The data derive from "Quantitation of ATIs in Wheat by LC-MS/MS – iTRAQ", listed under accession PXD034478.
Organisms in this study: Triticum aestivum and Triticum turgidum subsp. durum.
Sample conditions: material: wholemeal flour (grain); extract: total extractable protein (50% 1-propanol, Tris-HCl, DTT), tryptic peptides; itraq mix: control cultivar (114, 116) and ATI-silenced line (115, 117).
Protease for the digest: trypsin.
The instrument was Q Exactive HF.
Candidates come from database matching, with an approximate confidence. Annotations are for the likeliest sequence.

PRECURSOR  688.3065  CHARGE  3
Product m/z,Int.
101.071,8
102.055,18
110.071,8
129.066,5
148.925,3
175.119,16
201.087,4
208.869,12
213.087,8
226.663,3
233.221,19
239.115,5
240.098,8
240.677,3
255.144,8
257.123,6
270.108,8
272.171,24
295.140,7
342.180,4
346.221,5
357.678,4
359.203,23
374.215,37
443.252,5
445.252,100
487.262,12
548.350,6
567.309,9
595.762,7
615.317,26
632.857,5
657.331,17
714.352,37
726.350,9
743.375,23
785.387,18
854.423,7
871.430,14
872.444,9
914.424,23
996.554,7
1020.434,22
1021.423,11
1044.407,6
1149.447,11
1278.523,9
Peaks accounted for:
  175.119 y1+ +R
  272.171 y2+ +P
  359.203 y3+ +S
  487.262 y4+ +Q
  615.317 y5+ +Q
  743.375 y6+ +Q
  871.430 y7+ +Q
  1020.434 y8+ +C[+45.9877]
  1278.523 y10+ +EE
  374.215 b3+ +[+144.1021]-SAA
  445.252 b4+ +A
  657.331 b6+ +PD
  714.352 b7+ +G
  785.387 b8+ +A
  914.424 b9+ +E
  255.144 y2-NH3+
  342.180 y3-NH3+
  726.350 y6-NH3+
  346.221 a3+
  129.066 int(GA)
  201.087 int(AE)
  213.087 int(PD)
  257.123 int(QQ)
  270.108 int(PDG)
  101.071 Q immonium
  102.055 E immonium
Proposed sequence: [+144.1021]-SAAAPDGAEEC[+45.9877]QQQQSPR
How sure: confident
Monoisotopic mass: 2061.8966 Da; Error: +0.5 ppm; Matched intensity: 75%; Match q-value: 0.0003; Precursor neutral mass: 2061.898 Da; Residues the ladder does not order: S1-A3, P5-D6